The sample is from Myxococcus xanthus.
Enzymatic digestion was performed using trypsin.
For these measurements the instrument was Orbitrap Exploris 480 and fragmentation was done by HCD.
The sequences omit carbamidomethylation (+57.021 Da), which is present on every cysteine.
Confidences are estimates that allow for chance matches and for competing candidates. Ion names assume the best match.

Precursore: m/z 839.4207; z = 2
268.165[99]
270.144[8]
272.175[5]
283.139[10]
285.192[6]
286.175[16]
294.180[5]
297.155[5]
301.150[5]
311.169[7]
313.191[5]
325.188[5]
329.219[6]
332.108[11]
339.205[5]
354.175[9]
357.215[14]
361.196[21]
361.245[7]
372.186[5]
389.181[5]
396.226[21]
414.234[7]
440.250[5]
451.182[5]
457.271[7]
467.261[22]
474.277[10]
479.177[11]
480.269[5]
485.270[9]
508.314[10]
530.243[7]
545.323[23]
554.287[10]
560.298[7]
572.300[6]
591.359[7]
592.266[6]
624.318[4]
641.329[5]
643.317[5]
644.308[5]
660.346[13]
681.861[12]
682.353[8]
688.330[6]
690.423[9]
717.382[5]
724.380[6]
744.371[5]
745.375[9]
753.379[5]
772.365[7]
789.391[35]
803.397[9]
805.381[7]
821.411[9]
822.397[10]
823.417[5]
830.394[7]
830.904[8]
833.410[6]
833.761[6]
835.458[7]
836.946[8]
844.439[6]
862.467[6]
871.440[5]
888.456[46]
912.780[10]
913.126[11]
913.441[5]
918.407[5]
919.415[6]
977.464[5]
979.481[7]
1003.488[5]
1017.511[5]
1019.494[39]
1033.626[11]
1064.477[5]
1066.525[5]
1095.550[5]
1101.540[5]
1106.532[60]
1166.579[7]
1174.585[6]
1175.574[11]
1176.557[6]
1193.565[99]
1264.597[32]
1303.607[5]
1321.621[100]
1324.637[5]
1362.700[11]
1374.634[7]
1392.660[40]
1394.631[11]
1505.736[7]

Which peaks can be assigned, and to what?
361.196 = y2 +WR, 474.277 = y3 +I, 545.323 = y4 +A, 660.346 = y5 +D, 789.391 = y6 +E, 888.456 = y7 +V, 1019.494 = y8 +M, 1106.532 = y9 +S, 1193.565 = y10 +S, 1264.597 = y11 +A, 1321.621 = y12 +G, 1392.660 = y13 +A, 1505.736 = y14 +L, 753.379 = y14 2+, 286.175 = b3 +ATL, 357.215 = b4 +A, 414.234 = b5 +G, 485.270 = b6 +A, 572.300 = b7 +S, 643.317 = y5-NH3, 1175.574 = y10-H2O, 1176.557 = y10-NH3, 1303.607 = y12-H2O, 1374.634 = y13-H2O, 688.330 = y13-NH3 2+, 744.371 = y14-H2O 2+, 268.165 = b3-H2O, 339.205 = b4-H2O, 396.226 = b5-H2O, 467.261 = b6-H2O, 554.287 = b7-H2O, 641.329 = b8-H2O, 772.365 = b9-H2O, 871.440 = b10-H2O, 329.219 = a4, 830.904 = parent-NH3 2+

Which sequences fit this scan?
ATLAGASSMVEDAIWR
P(correct): 99%

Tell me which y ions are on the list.
y2, y3, y4, y5, y6, y7, y8, y9, y10, y11, y12, y13 and y14.